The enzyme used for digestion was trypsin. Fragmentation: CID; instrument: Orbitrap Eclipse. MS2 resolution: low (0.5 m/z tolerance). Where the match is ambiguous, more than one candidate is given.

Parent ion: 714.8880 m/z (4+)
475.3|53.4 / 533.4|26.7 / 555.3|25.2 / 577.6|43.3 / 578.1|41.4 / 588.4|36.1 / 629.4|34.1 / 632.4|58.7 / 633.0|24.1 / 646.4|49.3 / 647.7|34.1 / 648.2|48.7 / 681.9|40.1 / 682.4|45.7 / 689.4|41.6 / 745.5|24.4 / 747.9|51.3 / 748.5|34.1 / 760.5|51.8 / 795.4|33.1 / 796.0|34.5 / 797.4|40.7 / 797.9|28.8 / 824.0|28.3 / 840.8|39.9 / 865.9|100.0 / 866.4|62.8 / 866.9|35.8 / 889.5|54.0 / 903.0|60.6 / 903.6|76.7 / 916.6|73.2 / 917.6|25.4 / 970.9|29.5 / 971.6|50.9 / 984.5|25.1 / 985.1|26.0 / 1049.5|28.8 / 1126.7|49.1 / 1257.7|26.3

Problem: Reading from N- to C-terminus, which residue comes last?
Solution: R (arginine).

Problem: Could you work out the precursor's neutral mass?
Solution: 2855.523 Da, obtained as 4 × (m/z − 1.00728).

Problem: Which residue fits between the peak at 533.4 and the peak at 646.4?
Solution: They sit 113.0 apart, and that matches leucine or isoleucine (L/I) (residue mass 113.1).

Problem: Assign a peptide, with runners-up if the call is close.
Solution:
* [TMTpro]-LDLVGNPIHVGGIGTGYEATLHYR (0.99)

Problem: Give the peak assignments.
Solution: 475.3 is y3, 533.4 is b2, 555.3 is y9 2+, 588.4 is y4, 632.4 is b9 2+, 646.4 is b3, 681.9 is b10 2+ or y12-H2O 2+, 689.4 is y5, 745.5 is b4, 747.9 is y14 2+, 760.5 is y6, 795.4 is b13 2+, 797.4 is y15 2+, 824.0 is b14 2+, 840.8 is b22 3+, 865.9 is y16 2+, 889.5 is y7, 903.0 is b16 2+, 916.6 is b6, 917.6 is b6 isotope, 970.9 is y18 2+, 984.5 is b17 2+, 1049.5 is b18 2+, 1126.7 is b8

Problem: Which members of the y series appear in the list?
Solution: y3, y4, y5, y6, y7, y9, y14, y15, y16 and y18.

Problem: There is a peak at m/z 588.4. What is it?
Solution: mz=588.4; ion=y4; description=the last 4 residues (LHYR), charge 1+